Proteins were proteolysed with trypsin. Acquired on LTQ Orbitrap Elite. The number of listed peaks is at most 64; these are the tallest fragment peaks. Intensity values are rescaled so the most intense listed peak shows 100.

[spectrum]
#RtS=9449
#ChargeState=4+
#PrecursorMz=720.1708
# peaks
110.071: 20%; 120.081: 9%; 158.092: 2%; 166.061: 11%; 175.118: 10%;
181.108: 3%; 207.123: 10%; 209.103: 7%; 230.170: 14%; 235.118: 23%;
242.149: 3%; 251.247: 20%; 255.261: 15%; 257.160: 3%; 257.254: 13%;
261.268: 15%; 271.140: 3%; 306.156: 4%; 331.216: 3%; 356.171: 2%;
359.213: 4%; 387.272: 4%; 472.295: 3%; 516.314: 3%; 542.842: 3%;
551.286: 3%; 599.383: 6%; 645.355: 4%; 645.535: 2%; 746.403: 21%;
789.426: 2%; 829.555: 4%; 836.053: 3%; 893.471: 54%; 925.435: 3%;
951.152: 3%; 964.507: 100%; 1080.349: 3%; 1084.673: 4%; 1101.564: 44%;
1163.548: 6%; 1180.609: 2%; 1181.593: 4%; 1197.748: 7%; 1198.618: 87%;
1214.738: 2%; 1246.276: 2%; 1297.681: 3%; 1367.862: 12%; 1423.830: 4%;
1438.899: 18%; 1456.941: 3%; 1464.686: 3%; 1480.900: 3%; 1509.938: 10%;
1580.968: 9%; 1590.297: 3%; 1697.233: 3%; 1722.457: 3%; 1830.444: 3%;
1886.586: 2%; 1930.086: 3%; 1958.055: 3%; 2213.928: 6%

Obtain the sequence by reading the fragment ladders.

Precursor m/z 720.1708 at 4+ works out to 2876.654 Da neutral mass.

y series, C-terminal residue first, counted from water plus a proton (19.018):
y1 175.118: +156.100 = R
y3 387.272: +212.154 = a gap that fits L/I + V (order open)
y4 516.314: +129.042 = E
y5 645.355: +129.041 = E
y6 746.403: +101.048 = T
y7 893.471: +147.068 = F
y8 964.507: +71.036 = A
y9 1101.564: +137.057 = H
y10 1198.618: +97.054 = P
y11 1297.681: +99.063 = V
Difference between MH+ and the last y ion: 1579.98 = residues not identified by this step

b series, N-terminal residue first, counted from a proton (1.007):
b1 359.213: +358.206 = E with the terminal +229.16
b2 472.295: +113.082 = L/I
b3 829.555: +357.260 = K(+229.16)
b? 1084.673: +255.118 = residues not identified by this step
b? 1197.748: +113.075 = L/I
b? 1367.862: +170.114 = a gap that fits A + V, or G + L/I (order open)
b? 1438.899: +71.037 = A
b? 1509.938: +71.039 = A
b? 1580.968: +71.030 = A

Result: (+229.16)-ELK(+229.16)[gap 255.118]L[gap 170.114]AAAVPHAFTEE[gap 212.154]R, incomplete where a mass is shown. L is written for L/I.

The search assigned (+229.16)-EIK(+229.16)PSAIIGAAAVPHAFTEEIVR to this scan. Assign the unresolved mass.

The gap of 255.118 is PSA, calculated 255.122.
The gap of 170.114 is IG, calculated 170.106.
The gap of 212.154 is IV, calculated 212.152.
Calculated mass 2876.653 Da; observed 2876.654 Da.

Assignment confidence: 99%
Fragment matches: {"110.071": "H immonium", "120.081": "F immonium", "158.092": "y1-NH3", "175.118": "y1", "181.108": "int. HA-CO", "207.123": "int. PH-CO", "209.103": "int. HA", "230.170": "tag ion", "235.118": "int. PH", "242.149": "int. IGA", "257.160": "y2-NH3", "271.140": "int. GAAA", "306.156": "int. PHA", "331.216": "a1", "356.171": "int. HAF", "359.213": "b1", "387.272": "y3", "472.295": "b2", "516.314": "y4", "542.842": "b6(2+)", "551.286": "y9(2+)", "599.383": "b7(2+)", "645.355": "y5", "746.403": "y6", "829.555": "b3", "893.471": "y7", "964.507": "y8", "1084.673": "b6", "1101.564": "y9", "1180.609": "y10-H2O", "1181.593": "y10-NH3", "1197.748": "b7", "1198.618": "y10", "1297.681": "y11", "1367.862": "b9", "1438.899": "b10", "1509.938": "b11", "1580.968": "b12"}